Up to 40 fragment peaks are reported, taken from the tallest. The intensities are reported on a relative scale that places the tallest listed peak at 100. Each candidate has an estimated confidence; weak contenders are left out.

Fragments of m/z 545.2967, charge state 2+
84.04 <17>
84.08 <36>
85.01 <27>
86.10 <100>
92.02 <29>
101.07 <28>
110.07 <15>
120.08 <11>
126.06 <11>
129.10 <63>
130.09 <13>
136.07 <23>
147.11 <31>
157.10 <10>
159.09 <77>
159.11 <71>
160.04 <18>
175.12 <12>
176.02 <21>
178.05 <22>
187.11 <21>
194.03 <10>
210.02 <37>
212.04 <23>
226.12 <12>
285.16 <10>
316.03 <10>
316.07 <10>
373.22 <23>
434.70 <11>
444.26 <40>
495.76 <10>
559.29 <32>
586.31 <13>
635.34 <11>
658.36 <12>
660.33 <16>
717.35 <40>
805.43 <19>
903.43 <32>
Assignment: VGQFVHFQK - confident
Molecular formula: C52H76N14O12 | Theoretical neutral mass: 1088.5767 Da | Intensity explained: 30% | Backbone bonds with an ion: 6 of 8 | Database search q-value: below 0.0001 | Precursor neutral mass: 1088.579 Da | Order not fixed by the main ion series: H6-Q8
Peak identities:
129.10: a(2)
84.08: imm(K-NH3)
559.29: y(4)
147.11: y(1)
101.07: imm(Q)
805.43: y(6)
84.04: imm(Q-NH3)
110.07: imm(H)
130.09: y(1)-NH3
658.36: y(5)
120.08: imm(F)
157.10: b(2)
495.76: y(8) 2+
285.16: b(3)

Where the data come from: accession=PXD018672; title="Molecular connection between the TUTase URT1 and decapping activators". The biological material was derived from Arabidopsis thaliana. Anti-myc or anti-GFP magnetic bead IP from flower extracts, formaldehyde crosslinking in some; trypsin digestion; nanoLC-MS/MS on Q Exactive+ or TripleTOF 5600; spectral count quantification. Cleavage enzyme: trypsin.